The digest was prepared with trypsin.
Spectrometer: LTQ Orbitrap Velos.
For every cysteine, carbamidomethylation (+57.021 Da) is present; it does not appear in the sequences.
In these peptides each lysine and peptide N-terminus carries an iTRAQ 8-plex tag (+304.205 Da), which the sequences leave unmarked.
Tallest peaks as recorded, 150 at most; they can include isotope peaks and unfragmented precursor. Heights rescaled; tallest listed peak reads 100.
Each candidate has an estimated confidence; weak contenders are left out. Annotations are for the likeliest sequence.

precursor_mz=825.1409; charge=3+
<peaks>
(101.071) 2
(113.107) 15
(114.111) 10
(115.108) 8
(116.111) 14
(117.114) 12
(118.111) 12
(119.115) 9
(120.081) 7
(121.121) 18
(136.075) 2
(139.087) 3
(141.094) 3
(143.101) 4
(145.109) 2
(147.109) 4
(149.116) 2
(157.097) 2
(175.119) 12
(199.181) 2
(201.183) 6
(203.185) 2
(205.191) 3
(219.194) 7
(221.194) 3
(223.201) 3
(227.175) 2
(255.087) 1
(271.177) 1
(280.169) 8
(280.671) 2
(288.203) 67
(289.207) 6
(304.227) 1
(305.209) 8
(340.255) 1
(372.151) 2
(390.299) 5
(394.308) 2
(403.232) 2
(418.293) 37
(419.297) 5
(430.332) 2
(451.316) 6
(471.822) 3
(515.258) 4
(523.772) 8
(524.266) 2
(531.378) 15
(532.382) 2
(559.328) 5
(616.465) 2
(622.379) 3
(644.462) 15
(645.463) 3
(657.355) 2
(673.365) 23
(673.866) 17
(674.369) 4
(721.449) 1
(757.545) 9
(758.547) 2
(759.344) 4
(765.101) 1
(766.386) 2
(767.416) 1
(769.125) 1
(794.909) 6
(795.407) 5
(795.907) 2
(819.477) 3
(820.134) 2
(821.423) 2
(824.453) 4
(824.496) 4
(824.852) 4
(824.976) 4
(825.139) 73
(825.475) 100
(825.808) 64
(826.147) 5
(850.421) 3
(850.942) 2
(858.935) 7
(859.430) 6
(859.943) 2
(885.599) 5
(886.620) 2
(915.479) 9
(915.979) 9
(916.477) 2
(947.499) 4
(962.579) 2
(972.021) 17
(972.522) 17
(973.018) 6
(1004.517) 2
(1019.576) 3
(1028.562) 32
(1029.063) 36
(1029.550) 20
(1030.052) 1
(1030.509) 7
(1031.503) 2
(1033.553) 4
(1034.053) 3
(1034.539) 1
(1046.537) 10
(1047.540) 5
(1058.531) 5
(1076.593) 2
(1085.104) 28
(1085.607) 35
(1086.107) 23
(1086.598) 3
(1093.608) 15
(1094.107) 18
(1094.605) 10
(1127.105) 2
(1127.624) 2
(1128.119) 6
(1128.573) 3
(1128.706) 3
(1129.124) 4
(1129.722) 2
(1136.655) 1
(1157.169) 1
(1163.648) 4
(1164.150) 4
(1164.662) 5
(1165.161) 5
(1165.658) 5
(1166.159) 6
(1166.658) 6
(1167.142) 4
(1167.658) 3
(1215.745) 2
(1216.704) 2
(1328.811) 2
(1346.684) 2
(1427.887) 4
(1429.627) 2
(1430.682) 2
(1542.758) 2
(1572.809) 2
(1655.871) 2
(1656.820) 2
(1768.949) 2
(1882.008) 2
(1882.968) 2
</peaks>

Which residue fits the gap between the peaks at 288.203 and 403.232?
The gap amounts to 115.029; the matching residue is aspartate (D) at residue mass 115.027.

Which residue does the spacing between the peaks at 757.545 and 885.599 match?
Observed difference: 128.054. Matching residue: glutamine (Q). Residue mass: 128.059.

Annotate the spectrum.
| m/z | ion |
|---|---|
| 101.07 | imm Q |
| 113.11 | reporter |
| 114.11 | reporter |
| 115.11 | reporter |
| 116.11 | reporter |
| 117.11 | reporter |
| 118.11 | reporter |
| 119.12 | reporter |
| 121.12 | reporter |
| 175.12 | y1 |
| 199.18 | int. IL-CO |
| 227.18 | int. IL |
| 271.18 | y2-NH3 |
| 280.17 | y4^2 |
| 280.67 | y4^2+i |
| 288.20 | y2 |
| 289.21 | y2+i |
| 372.15 | int. QGAD |
| 390.30 | a1 |
| 403.23 | y3 |
| 418.29 | b1 |
| 419.30 | b1+i |
| 515.26 | y8-NH3^2 |
| 523.77 | y8^2 |
| 531.38 | b2 |
| 532.38 | b2+i |
| 559.33 | y4 |
| 616.47 | a3 |
| 644.46 | b3 |
| 645.46 | b3+i |
| 673.37 | y11^2 |
| 673.87 | y11^2+i |
| 674.37 | y11^2+2i |
| 757.55 | b4 |
| 758.55 | b4+i |
| 759.34 | int. PQFDRD |
| 766.39 | y13^2 |
| 794.91 | y14^2 |
| 795.41 | y14^2+i |
| 795.91 | y14^2+2i |
| 819.48 | parent-NH3^3 |
| 821.42 | y6 |
| 825.14 | parent^3 |
| 825.48 | parent^3+i |
| 825.81 | parent^3+2i |
| 826.15 | parent^3+3i |
| 850.42 | y15-NH3^2 |
| 858.94 | y15^2 |
| 859.43 | y15^2+i |
| 885.60 | b5 |
| 915.48 | y16^2 |
| 915.98 | y16^2+i |
| 916.48 | y16^2+2i |
| 972.02 | y17^2 |
| 972.52 | y17^2+i |
| 973.02 | y17^2+2i |
| 1028.56 | y18^2 |
| 1029.06 | y18^2+i |
| 1046.54 | y8 |
| 1047.54 | y8+i |
| 1085.10 | b17-NH3^2 |
| 1085.61 | b17-NH3^2+i |
| 1086.11 | b17-NH3^2+2i |
| 1093.61 | b17^2 |
| 1094.11 | b17^2+i |
| 1094.61 | b17^2+2i |
| 1128.57 | y9-NH3 |
| 1128.71 | b8 |
| 1328.81 | b10 |
| 1427.89 | b11 |

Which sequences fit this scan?
* IILIQGADSLVPQFDRDLR, 99%

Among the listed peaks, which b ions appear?
b1, b2, b3, b4, b5, b8, b10, b11 and b17.

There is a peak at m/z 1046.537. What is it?
m/z 1046.537 is identified as y8, representing the last 8 residues (PQFDRDLR), charge 1+.